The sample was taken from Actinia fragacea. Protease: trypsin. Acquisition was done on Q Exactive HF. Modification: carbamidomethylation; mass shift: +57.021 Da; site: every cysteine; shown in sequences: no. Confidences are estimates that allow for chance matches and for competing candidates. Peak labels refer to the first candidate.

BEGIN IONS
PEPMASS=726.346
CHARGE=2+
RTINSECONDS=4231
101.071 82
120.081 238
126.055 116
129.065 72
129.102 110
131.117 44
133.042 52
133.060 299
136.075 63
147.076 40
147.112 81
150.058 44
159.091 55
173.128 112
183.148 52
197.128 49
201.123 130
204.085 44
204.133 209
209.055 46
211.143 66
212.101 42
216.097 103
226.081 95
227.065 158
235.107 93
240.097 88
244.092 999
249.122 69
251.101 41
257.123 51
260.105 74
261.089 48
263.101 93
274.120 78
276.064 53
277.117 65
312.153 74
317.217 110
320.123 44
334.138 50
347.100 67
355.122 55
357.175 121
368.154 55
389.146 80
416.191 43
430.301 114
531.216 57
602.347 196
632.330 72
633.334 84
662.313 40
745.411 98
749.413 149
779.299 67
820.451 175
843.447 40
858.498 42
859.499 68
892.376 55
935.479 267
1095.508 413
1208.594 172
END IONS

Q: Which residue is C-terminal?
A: That is lysine (K).

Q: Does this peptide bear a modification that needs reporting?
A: Nope.

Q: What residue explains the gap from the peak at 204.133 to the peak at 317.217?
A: That is a gap of 113.084, so it matches leucine or isoleucine (L/I) (residue mass 113.084).

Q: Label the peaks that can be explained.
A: Imm-Q 101.071, Imm-F 120.081, y1-H2O 129.102, Imm-C(cam) 133.042, y1 147.112, y2 204.133, a2 216.097, b2-H2O 226.081, b2-NH3 227.065, b2 244.092, internal-IC 274.120, internal-CD 276.064, y3 317.217, internal-FGD 320.123, internal-DAF 334.138, internal-CDA 347.100, b3 357.175, internal-ICD 389.146, y4 430.301, y6 602.347, y7 749.413, y8 820.451, y9 935.479, y10 1095.508, y11 1208.594

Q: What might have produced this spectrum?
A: DQICDAFGDLLGK
How sure: secure, 99%

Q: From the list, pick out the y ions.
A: y1, y2, y3, y4, y6, y7, y8, y9, y10 and y11.

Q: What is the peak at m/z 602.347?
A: The peak at m/z 602.347 is the ion y6, which here means the last 6 residues (GDLLGK), charge 1+.

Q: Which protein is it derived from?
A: Uncharacterized protein LOC116290139 (LOC116290139, A0A6P8H980, Actinia tenebrosa), residues 91 to 103.

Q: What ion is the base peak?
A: That peak, m/z 244.092, is b2: the first 2 residues (DQ), charge 1+.